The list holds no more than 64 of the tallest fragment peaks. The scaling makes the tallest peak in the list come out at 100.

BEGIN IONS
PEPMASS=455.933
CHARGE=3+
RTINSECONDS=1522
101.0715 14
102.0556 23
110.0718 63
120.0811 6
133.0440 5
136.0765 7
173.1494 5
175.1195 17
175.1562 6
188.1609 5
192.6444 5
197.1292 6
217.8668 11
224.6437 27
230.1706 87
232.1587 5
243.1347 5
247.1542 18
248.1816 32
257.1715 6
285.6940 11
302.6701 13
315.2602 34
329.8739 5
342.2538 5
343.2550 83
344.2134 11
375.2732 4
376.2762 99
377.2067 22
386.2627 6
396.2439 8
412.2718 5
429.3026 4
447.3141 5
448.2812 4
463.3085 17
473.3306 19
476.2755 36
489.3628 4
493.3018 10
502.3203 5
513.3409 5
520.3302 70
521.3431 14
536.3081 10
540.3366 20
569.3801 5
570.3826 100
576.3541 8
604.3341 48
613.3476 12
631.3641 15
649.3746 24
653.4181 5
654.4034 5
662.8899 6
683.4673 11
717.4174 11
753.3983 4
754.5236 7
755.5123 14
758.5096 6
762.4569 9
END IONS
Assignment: (tmt)-M(ox)VQLEGSK(tmt)
Certainty: near certain
Mods: a TMT 6/10/11-plex tag on the N-terminus, oxidation on M1 and a TMT 6/10/11-plex tag on K8
Share of listed intensity explained: 44%
Bond coverage: 7 of 7
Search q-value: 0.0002
Neutral mass: 1364.777 Da
Fragment assignments: 101.07 [immonium Q]; 102.06 [immonium E]; 230.17 [whole tag]; 232.16 [y2^2]; 376.28 [y1]; 377.21 [b1]; 448.28 [a2]; 463.31 [y2]; 476.28 [b2]; 502.32 [y3-18]; 520.33 [y3]; 540.34 [b3-64]; 604.33 [b3]; 631.36 [y4-18]; 649.37 [y4]; 653.42 [b4-64]; 717.42 [b4]; 762.46 [y5]

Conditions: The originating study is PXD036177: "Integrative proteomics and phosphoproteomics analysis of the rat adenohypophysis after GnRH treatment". The sample was sourced from Rattus norvegicus. Digest: trypsin. Measured on Q Exactive HF (HCD).